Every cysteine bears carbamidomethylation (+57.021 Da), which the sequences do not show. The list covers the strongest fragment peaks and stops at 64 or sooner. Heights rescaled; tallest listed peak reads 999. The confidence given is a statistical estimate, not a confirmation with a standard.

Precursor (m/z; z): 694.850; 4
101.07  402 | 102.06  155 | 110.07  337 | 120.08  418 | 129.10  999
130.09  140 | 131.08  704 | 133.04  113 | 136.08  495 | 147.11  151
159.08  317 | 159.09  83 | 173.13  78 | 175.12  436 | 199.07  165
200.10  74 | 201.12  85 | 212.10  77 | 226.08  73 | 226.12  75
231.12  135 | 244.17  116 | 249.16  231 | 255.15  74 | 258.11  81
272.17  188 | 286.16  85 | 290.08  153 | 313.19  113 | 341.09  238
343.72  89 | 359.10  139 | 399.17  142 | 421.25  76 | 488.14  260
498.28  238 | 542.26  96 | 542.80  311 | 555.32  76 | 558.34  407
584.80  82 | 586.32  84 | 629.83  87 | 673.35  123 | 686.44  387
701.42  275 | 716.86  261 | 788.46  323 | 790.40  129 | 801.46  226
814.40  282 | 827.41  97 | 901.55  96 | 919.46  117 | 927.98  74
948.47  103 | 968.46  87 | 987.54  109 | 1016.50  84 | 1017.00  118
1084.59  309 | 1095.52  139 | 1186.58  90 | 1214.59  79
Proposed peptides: {"SAQETVKHSDLFSSSSPWDKGTKPR as its M+1 isotope": "90%"}
Cleavages seen: 15 of 24
Precursor neutral mass: 2775.371 Da (M+1 peak)
Interpreted peaks:
ion	m/z
y1 +R	175.12
y2 +P	272.17
y5 +GTK	558.34
y6 +K	686.44
y6^2	343.72
y7 +D	801.46
y8 +W	987.54
y9 +P	1084.59
y9^2	542.80
y10^2 +S	586.32
y11^2 +S	629.83
y12^2 +S	673.35
y13^2 +S	716.86
y14^2 +F	790.40
y18^2	1016.50
b2 +SA	159.08
b10^2	542.26
y2-17	255.15
a2	131.08
internal-TV-28	173.13
internal-AQ	200.10
internal-TV	201.12
internal-QE	258.11
internal-PWD	399.17
immonium Q	101.07
immonium E	102.06
immonium H	110.07
immonium F	120.08
immonium W	159.09
y18^2+i	1017.00

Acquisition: Sample: Homo sapiens. Recorded for this sample: material: peripheral blood mononuclear cells; treatment: untreated control; extract: cytoplasmic proteins; method: LC-MS/MS, Q Exactive. Protein cleavage by trypsin. For these spectra the fragmentation method was HCD.